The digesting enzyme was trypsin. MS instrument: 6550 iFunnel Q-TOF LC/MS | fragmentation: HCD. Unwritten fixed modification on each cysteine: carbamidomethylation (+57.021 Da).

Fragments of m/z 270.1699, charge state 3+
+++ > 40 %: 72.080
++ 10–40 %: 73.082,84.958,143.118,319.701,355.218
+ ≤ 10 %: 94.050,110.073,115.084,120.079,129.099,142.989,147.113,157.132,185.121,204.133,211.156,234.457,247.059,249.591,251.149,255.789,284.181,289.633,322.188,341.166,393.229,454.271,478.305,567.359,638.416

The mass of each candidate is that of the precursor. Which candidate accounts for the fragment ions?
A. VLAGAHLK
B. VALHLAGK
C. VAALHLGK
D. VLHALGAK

Option C.

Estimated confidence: 0.99
Matched peaks: 72.080 imm. V; 319.701 y6^2; 355.218 y7^2; 143.118 a2; 73.082 imm. V M+1; 322.188 internal-ALH; 284.181 y5^2; 204.133 y2; 147.113 y1; 454.271 y4; 567.359 y5; 251.149 internal-LH; 110.073 imm. H